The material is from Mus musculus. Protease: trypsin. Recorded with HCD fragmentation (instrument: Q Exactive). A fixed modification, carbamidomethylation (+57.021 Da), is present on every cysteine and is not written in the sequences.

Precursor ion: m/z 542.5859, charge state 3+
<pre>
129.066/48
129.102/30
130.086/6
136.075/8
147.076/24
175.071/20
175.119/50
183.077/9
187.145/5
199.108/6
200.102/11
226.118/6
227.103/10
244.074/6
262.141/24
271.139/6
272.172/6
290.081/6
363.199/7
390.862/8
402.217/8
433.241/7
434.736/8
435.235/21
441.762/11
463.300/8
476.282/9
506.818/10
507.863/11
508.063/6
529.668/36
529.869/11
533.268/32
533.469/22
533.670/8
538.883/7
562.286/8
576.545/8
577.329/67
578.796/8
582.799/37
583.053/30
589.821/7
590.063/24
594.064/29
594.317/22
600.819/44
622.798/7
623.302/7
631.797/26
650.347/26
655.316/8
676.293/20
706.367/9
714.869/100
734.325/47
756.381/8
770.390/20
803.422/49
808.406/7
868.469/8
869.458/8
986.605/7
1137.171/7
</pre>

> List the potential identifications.
GK[GG]SSSDM[Oxidation]PETITSR
Estimated confidence: firm, 99%

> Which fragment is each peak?
y5 at 577.329, y1 at 175.119, y7 at 803.422, b6 at 676.293, y6 at 706.367, y4 at 476.282, y7++ at 402.217, y3 at 363.199, a2 at 272.172

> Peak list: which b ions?
b6.

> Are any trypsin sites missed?
It has none.

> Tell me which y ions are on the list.
y1, y3, y4, y5, y6 and y7.

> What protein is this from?
Signal peptide peptidase (Hm13, Q9D8V0), residues 60 to 73 (other genes whose proteins hold it: 1).